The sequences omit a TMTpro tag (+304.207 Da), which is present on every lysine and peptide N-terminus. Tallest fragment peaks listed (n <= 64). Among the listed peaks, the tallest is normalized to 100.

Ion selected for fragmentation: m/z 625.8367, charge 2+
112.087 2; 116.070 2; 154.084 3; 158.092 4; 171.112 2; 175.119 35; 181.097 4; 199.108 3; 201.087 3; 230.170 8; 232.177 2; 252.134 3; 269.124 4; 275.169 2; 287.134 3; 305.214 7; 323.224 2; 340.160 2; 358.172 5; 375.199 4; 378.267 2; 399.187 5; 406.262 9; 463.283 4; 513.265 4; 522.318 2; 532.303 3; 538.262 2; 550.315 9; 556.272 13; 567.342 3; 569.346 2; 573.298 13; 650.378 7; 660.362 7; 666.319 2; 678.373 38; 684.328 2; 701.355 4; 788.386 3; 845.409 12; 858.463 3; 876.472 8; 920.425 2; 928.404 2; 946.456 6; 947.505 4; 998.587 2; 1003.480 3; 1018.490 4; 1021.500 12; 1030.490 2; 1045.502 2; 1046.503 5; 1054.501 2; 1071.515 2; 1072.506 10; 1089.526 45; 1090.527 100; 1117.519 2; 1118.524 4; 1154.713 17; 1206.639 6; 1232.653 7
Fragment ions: 678.37 [b4]; 175.12 [y1]; 556.27 [y5-17]; 573.30 [y5]; 845.41 [y8]; 406.26 [b1]; 550.32 [b3]; 876.47 [b6]; 660.36 [b4-18]; 305.21 [tag ion]; 650.38 [a4]; 399.19 [int PTAE]; 358.17 [y3-17]; 158.09 [y1-17]; 701.36 [y6]; 947.51 [b7]; 463.28 [b2]; 375.20 [y3]; 287.13 [y2-17]; 858.46 [b6-18]; 532.30 [b3-18]; 788.39 [y7]; 112.09 [immonium R-17]; 684.33 [y6-17]; 378.27 [a1]; 522.32 [a3]
Matches:
* TGSQPTAER, probability 99%
Elemental formula: C45[13C]7H88N14[15N]2O19 | Matched intensity: 42% | Bonds covered: 7 of 8 | Protein match: 2-aminomuconic semialdehyde dehydrogenase (Aldh8a1, Q8BH00) | Residues: 230-238 | Measured neutral mass: 1249.659 Da

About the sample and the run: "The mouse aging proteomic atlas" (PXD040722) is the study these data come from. Derived from Mus musculus. Sample details: strain: C57BL/6J; genotype: wild type; mixed in run: ages 6, 15, 24 and 30 months. Digestion: trypsin. The instrument was Orbitrap Fusion Lumos.